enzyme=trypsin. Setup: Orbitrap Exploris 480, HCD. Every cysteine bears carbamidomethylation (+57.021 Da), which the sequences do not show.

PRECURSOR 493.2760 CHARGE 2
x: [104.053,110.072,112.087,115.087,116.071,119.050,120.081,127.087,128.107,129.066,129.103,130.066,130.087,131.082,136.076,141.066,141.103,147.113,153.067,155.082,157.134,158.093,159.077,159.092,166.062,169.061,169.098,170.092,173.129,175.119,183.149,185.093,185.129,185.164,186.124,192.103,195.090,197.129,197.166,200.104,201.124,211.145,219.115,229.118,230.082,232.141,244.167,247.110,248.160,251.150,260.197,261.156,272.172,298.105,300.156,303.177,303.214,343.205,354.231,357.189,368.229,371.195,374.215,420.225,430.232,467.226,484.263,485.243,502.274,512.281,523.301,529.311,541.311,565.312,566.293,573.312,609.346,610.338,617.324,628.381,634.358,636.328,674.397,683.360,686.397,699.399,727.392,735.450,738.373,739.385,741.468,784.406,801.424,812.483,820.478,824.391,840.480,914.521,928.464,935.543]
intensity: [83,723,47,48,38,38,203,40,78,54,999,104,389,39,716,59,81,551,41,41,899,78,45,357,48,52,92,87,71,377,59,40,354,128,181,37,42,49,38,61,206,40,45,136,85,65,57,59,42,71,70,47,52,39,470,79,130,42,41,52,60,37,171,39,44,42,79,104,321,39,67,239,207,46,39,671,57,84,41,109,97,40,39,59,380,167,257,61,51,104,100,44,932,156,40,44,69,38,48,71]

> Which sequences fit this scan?
ALDLAQAGAR
Chance of being right: 99%

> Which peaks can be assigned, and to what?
{"Imm-R-NH3": 112.087, "a2": 157.134, "y1-NH3": 158.093, "y1": 175.119, "b2": 185.129, "internal AGA": 200.104, "b3": 300.156, "y3": 303.177, "y4-NH3": 357.189, "y4": 374.215, "y5-NH3": 485.243, "y5": 502.274, "y6": 573.312, "y7": 686.397, "y8": 801.424}
Further peaks fit a co-eluting peptide: KLSIVGHLVPEKR/3 at m/z 492.64, with y2 303.214, y4 529.311, y5 628.381, b7 735.450, y6 741.468, y8 935.543